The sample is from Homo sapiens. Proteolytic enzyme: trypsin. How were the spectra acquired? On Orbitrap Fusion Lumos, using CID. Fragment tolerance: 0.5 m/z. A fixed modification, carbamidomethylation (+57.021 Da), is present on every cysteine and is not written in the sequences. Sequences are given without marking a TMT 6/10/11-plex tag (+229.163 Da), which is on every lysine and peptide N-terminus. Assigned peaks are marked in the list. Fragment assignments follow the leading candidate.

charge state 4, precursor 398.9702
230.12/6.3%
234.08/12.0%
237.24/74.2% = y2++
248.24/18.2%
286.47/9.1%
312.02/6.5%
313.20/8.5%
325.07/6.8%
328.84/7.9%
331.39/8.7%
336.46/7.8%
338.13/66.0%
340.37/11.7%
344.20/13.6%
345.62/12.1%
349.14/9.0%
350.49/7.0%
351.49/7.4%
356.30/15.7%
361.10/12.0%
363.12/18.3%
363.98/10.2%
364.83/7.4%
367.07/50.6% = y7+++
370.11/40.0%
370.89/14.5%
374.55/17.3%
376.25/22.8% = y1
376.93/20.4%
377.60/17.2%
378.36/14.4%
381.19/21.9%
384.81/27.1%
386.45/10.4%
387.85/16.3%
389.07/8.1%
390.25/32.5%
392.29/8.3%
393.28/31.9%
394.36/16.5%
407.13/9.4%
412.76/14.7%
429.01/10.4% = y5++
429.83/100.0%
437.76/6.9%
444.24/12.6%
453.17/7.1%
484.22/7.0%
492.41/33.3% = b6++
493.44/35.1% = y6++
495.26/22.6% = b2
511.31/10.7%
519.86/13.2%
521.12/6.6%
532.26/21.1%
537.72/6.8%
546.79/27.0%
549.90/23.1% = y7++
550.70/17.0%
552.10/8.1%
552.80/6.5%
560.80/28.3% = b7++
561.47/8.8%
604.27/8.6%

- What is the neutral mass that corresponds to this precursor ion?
  Taking the proton mass 1.00728 off the m/z and then multiplying by 4 gives 1591.852 Da.

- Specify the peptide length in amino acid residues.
  9 amino acid residues.

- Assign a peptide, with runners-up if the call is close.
  QHLEMDHPK
Probability correct: 95%

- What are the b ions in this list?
  b2, b6 and b7.

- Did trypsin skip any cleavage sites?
  None present.